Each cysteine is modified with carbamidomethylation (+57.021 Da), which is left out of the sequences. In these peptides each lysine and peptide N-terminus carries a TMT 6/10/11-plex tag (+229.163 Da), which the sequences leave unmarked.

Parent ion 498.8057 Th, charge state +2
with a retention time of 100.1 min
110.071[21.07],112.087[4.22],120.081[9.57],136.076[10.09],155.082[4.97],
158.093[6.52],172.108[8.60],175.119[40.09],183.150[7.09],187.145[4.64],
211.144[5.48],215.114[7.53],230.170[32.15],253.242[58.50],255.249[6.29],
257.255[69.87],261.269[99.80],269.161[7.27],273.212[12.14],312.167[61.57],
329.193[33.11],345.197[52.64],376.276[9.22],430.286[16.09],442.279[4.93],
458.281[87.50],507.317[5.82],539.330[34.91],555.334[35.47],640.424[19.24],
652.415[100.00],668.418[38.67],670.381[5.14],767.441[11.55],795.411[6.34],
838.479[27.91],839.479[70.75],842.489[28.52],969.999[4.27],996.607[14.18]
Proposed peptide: DLPIPGR
Est. probability: 95%
Close rivals: none
Modifications: only the fixed ones
Calculated mass: 995.5967 Da
Matched intensity: 56%
Bond coverage: 5 of 6
Protein: Glutamate synthase (NADPH/NADH) (MGAL_10B036620, A0A8B6CAD4)
Location: 497-503
Peaks accounted for: 175.119 is y1, 329.193 is y3, 442.279 is y4, 539.330 is y5, 652.415 is y6, 345.197 is b1, 458.281 is b2, 555.334 is b3, 668.418 is b4, 158.093 is y1-NH3, 215.114 is y2-NH3, 312.167 is y3-NH3, 430.286 is a2, 640.424 is a4, 996.607 is parent, 155.082 is PG internal, 183.150 is LP-CO internal, 211.144 is LP internal, 112.087 is imm(R-NH3), 230.170 is cleaved tag

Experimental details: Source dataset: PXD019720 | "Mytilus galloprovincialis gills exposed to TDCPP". The sample is from Mytilus galloprovincialis. Recorded for this sample: run type: fraction series; material: gills; mixed conditions: control, solvent control (acetone) and TDCPP 10 µg/L at 7 and 28 days; extract: high pH reversed-phase peptide fraction; fraction: fraction 4. Peptides were produced with trypsin as the protease. These spectra were measured on LTQ Orbitrap Elite.